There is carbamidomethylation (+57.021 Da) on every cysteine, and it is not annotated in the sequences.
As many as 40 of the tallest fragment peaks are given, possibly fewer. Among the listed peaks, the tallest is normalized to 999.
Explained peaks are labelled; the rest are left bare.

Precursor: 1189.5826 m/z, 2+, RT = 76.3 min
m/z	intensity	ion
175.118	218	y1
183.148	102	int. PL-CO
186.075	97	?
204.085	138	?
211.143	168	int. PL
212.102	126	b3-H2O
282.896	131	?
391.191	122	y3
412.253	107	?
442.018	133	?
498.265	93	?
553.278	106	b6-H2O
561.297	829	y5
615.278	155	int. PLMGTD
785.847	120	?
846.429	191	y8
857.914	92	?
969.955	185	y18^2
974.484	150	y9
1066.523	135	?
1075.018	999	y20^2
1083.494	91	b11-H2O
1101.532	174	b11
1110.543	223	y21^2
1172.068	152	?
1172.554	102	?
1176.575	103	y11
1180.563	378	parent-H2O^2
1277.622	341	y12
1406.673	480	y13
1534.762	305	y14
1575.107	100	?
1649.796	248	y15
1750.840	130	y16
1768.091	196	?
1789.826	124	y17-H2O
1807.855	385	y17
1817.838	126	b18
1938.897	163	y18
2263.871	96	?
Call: GTAPLMGTDKETTTQGLDGLSER (confidence 99%)
Molecular formula: C97H164N28O39S; Intensity explained: 80%; Order not shown by the fragments: G1-T2, P4-L5, G16-D18, G19-L20, S21-E22

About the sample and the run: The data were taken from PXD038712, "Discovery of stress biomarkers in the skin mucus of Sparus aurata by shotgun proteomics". Sample source (organism): Sparus aurata. The sample: material: skin mucus; treatment: hypoxia. Digestion enzyme: trypsin. For these measurements the instrument was Q Exactive.